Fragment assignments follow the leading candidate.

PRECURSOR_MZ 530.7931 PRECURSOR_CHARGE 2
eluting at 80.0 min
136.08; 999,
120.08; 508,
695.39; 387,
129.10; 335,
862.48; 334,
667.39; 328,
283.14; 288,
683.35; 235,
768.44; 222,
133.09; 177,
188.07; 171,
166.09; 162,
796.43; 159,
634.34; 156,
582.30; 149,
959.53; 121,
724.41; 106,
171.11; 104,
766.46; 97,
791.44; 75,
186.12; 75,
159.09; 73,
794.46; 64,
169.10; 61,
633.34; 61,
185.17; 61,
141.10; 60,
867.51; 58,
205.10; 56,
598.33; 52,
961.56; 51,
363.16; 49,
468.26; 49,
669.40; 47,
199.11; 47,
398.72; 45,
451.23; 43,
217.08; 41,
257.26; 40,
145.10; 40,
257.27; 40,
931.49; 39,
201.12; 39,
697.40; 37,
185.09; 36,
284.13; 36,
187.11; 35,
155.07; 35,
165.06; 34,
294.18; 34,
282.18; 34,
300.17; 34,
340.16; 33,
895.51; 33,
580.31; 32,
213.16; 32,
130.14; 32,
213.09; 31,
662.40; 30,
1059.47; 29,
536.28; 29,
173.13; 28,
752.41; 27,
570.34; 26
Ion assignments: y_1 +F at 166.09; y_5 at 662.40; y_6 +E at 791.44; y_7 +A at 862.48; y_8 +P at 959.53; b_2 +TP at 199.11; b_6 at 683.35; b_7 +L at 796.43; b_7^2+ at 398.72; b_8 +V at 895.51; a_2 at 171.11; a_7 at 768.44; a_8 at 867.51; int(PAERQ) at 582.30; int(PAERQL) at 695.39; Imm-F at 120.08
Likeliest peptide: TPAERQLVF
How sure: firm, 99%
Close rivals: nothing close
Calculated monoisotopic mass: 1059.5713 Da; Precursor error: +0.3 ppm; Intensity explained: 38%; Bond coverage: 7 of 8; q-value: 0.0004; Protein match: Pumilio homolog 1 (PUM1, Q14671); Location: 874-882; Species: Homo sapiens; Measured neutral mass: 1059.572 Da; Order not shown by the fragments: R5-Q6

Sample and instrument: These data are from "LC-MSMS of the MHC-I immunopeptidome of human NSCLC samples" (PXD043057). The sample comes from Homo sapiens. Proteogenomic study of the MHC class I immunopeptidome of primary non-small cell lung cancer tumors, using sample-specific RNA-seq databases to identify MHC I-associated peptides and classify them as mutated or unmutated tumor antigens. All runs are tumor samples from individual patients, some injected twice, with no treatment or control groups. No protease was added before measurement. Instrument = orbitrap.